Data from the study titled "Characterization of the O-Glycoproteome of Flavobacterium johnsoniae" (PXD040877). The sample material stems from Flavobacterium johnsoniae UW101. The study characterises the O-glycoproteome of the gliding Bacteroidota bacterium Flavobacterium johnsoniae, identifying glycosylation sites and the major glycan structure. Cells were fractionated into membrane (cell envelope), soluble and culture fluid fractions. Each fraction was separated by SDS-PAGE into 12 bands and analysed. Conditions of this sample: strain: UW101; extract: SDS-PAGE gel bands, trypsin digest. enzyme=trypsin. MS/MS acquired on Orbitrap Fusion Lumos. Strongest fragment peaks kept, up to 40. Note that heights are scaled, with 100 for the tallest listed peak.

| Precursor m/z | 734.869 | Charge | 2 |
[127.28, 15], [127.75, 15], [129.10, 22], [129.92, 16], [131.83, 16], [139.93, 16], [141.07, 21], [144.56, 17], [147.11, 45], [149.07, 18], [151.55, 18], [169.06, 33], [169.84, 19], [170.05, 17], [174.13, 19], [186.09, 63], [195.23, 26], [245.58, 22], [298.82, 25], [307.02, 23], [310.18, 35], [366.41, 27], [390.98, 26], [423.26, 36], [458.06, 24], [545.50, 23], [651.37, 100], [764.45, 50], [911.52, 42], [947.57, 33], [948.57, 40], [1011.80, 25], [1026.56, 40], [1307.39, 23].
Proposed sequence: ANEQDFLN[Deamidated]LLYK [0.95]
Modified residues: deamidation on N8
Calculated mass: 1467.7246 Da
Bond coverage: 8 of 11
Precursor neutral mass: 1467.723 Da
Order not shown by the fragments: A1-N2, E3-Q4, N8-L9
Fragment ions: 129.10 (y1-H2O); 147.11 (y1); 169.06 (b2-NH3); 186.09 (b2); 310.18 (y2); 423.26 (y3); 651.37 (y5); 764.45 (y6); 911.52 (y7); 1026.56 (y8)